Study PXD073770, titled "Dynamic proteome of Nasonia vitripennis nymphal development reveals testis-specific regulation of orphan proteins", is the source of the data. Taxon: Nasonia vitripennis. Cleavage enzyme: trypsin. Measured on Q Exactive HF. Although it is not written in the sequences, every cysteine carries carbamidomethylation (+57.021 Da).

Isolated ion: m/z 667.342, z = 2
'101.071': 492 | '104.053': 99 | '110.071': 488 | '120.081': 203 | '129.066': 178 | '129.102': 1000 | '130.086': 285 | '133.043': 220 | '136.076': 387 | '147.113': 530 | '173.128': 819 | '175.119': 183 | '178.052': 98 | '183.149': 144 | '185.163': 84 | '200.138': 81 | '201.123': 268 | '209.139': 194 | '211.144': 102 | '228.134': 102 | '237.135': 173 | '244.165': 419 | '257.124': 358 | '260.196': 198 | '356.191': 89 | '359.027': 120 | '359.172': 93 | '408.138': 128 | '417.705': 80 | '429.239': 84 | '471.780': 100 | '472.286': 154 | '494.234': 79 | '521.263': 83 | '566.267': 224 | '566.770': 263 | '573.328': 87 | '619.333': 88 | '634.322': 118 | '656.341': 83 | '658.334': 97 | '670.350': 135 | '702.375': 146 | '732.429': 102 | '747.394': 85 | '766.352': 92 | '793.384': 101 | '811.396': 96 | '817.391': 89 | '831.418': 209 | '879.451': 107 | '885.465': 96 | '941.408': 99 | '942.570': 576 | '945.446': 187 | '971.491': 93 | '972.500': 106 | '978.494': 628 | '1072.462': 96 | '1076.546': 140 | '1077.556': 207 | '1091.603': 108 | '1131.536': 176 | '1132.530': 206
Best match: GAQVFEETPVTR
Chance of being right: 99%
Molecular formula: C58H92N16O20 | Cleavages seen: 8 of 11 | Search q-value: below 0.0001 | Source protein: Sarcosine dehydrogenase (A0A7M7H5V6) | Position in protein: 249-260 | Taxon: Nasonia vitripennis | Measured neutral mass: 1332.669 Da | Stretches of unproven order: G1-A2, P9-T11
Peaks accounted for:
- 101.071: a2
- 120.081: F immonium
- 129.066: b2
- 175.119: y1
- 257.124: b3
- 356.191: b4
- 472.286: y4
- 573.328: y5
- 658.334: parent-H2O 2+
- 702.375: y6
- 831.418: y7
- 978.494: y8
- 1077.556: y9
Another precursor seems to contribute: KQGGLGEM[Oxidation]QIPLLADKSAK, 3+, precursor 667.37. Ions: y1 147.113, b7 670.350, y7 732.429, b8 817.391, b9 945.446